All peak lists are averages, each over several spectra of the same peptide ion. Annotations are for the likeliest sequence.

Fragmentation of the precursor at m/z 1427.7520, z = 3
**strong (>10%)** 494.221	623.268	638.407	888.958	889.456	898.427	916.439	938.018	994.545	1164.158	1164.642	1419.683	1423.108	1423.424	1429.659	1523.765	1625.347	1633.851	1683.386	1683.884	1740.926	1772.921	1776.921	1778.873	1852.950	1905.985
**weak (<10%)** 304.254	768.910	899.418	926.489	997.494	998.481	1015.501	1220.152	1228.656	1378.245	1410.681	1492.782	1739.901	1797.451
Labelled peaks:
m/z 638.407: y5
m/z 768.910: y15²⁺
m/z 889.456: y18²⁺
m/z 898.427: b9-H2O
m/z 899.418: b9-NH3
m/z 916.439: b9
m/z 938.018: y19²⁺
m/z 994.545: y20²⁺
m/z 997.494: b10-H2O
m/z 998.481: b10-NH3
m/z 1015.501: b10
m/z 1164.158: y23²⁺
m/z 1164.642: y23²⁺ isotope
m/z 1625.347: y30-NH3²⁺
m/z 1633.851: y30²⁺
m/z 1683.386: y31²⁺
m/z 1683.884: y31²⁺ isotope
m/z 1739.901: y32²⁺
m/z 1852.950: y34-NH3²⁺
Match: SVTGQSENIVPWQTWLQPLELPAGLGSVQLNAGGDIRPPR 0.60

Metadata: The sample analysed here came from Escherichia coli. Which fragmentation method? HCD.